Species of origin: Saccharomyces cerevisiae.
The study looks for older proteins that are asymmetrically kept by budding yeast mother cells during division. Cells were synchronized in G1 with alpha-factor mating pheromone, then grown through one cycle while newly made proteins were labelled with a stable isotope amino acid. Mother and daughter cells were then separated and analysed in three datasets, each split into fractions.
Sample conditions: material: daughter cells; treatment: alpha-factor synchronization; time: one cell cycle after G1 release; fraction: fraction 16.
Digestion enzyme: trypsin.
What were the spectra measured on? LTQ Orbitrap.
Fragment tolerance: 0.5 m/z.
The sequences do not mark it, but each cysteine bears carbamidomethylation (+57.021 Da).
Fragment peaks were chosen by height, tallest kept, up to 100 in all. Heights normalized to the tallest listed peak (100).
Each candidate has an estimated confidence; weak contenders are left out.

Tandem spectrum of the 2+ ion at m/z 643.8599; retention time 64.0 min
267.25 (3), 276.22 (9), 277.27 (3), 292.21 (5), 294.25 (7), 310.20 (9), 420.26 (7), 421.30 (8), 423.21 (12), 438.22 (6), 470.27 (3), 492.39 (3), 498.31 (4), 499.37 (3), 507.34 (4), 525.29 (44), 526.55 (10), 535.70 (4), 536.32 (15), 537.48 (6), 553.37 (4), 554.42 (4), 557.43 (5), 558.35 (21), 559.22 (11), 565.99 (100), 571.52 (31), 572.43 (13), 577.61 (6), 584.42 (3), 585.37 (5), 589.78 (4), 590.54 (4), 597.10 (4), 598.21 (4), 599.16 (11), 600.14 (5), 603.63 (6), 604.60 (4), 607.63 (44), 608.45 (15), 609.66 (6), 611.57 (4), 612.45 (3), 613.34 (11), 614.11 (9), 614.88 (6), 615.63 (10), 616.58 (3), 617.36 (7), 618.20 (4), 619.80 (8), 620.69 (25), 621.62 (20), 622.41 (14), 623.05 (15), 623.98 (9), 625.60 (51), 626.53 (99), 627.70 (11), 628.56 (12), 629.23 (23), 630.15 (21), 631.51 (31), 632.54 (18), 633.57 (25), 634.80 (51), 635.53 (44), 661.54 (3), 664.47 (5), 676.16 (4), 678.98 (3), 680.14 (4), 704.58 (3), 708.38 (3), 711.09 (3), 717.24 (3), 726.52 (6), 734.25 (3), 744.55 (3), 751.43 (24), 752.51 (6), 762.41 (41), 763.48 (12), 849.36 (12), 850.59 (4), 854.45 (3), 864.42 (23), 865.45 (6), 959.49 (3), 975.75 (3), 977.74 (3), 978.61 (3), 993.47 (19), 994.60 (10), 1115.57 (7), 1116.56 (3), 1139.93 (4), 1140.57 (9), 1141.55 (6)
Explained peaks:
276.22	b3-H2O
292.21	y2-H2O
294.25	b3
310.20	y2
420.26	y3-H2O
423.21	b4
438.22	y3
525.29	y4
536.32	b5
537.48	b5 isotope
565.99	y9++
615.63	y10++
634.80	p-H2O++
744.55	b7-H2O
751.43	y6
752.51	y6 isotope
762.41	b7
763.48	b7 isotope
849.36	b8
864.42	y7
865.45	y7 isotope
959.49	b9-H2O
993.47	y8
994.60	y8 isotope
1140.57	b10
1141.55	b10 isotope
Putative IDs: {"GVHELLLSQYK": "high"}
Chemical formula: C59H95N15O17
Mass error: +1.7 ppm
Bond coverage: 9 of 10
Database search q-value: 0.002
Source protein: Ribosome assembly protein 1 (RIA1, P53893)
Measured neutral mass: 1285.705 Da
Order not fixed by the main ion series: none